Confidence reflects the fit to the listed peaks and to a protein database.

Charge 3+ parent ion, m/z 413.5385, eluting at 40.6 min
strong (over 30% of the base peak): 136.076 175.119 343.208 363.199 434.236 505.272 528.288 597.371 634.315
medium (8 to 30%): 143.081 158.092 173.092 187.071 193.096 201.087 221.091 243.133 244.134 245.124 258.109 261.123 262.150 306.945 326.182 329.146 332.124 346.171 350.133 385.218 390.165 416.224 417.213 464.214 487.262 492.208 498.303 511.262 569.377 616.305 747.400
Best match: AAEGYLEAATSR
Probability correct: 99%
Monoisotopic mass: 1237.5939 Da | Share of listed intensity explained: 71% | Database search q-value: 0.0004 | From protein: Heparin-binding hemagglutinin (hbhA, P9WIP9) | Stretches of unproven order: E3-G4
Peak annotations: 136.076 imm Y, 143.081 b2, 158.092 y1-17, 173.092 internal AT, 175.119 y1, 187.071 internal EG, 193.096 internal GY-28, 201.087 internal AE, 221.091 internal GY, 243.133 internal LE, 245.124 y2-17, 258.109 internal AEG, 262.150 y2, 329.146 b4, 332.124 internal EGY-18, 346.171 y3-17, 350.133 internal EGY, 363.199 y3, 416.224 y4-18, 417.213 y4-17, 434.236 y4, 464.214 a5, 487.262 y5-18, 492.208 b5, 505.272 y5, 616.305 y6-18, 634.315 y6, 747.400 y7
Apparently also in the isolation window: LRDLVINAPAR, 3+, precursor 413.25. Ions: 343.208 y3, 385.218 b3, 498.303 b4, 528.288 y5, 597.371 b5

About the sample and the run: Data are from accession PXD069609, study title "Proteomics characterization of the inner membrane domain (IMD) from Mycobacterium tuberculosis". Species sampled: Mycobacterium tuberculosis TBR27. Recorded for this sample: material: inner membrane domain fraction; medium: Middlebrook 7H9 with OADC. Proteins were cut into peptides with trypsin. The instrument was Q Exactive.